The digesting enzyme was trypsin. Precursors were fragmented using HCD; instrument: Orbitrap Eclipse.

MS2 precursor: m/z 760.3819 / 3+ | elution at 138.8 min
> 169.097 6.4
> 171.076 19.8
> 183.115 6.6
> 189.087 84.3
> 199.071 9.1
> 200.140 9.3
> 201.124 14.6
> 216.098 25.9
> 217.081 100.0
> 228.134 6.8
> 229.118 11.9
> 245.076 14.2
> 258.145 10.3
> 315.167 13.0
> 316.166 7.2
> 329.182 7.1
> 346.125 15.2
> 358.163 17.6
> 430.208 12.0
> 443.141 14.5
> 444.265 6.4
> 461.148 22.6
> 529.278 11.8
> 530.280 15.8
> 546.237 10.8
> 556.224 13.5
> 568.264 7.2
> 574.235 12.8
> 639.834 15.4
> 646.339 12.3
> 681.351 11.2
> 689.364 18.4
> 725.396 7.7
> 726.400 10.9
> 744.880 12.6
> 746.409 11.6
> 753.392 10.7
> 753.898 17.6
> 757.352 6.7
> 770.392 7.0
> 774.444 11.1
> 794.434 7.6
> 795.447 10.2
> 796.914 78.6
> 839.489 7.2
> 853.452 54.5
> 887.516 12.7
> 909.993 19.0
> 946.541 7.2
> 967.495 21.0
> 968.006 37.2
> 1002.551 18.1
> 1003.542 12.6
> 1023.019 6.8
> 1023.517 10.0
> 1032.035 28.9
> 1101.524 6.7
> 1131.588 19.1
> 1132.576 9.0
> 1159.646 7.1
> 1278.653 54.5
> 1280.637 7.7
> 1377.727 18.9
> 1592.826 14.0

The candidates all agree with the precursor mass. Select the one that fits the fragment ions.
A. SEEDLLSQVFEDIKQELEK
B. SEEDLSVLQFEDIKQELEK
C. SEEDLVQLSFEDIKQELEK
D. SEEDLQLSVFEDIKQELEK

Option: A; peptide: SEEDLLSQVFEDIKQELEK. Matched b and y ions stand at 21 for A, 16 for B, 16 for C and 18 for D.

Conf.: 0.99
Fragment matches: 217.081 -> b2 | 189.087 -> a2 | 796.914 -> y13²⁺ | 853.452 -> y14²⁺ | 1278.653 -> y10 | 1032.035 -> y17²⁺ | 216.098 -> internal SQ | 461.148 -> b4 | 967.495 -> y16²⁺ | 1131.588 -> y9 | 909.993 -> y15²⁺ | 1377.727 -> y11 | 689.364 -> y11²⁺ | 1002.551 -> y8 | 753.898 -> y12²⁺ isotope | 358.163 -> internal EDL | 639.834 -> y10²⁺ | 346.125 -> b3 | 201.124 -> internal LS | 443.141 -> b4-H2O | 245.076 -> internal ED | 1592.826 -> y13 | 556.224 -> b5-H2O | 315.167 -> y5-NH3²⁺ | 574.235 -> b5 | 887.516 -> y7 | 744.880 -> y12-NH3²⁺ | 646.339 -> y5 | 229.118 -> internal DL | 774.444 -> y6 | 546.237 -> a5 | 753.392 -> y12²⁺ | 258.145 -> y2-H2O | 1023.517 -> y17-NH3²⁺ | 200.140 -> internal QV-CO | 199.071 -> b2-H2O | 329.182 -> internal LSQ | 228.134 -> internal QV | 1023.019 -> y17-H2O²⁺ | 444.265 -> y7²⁺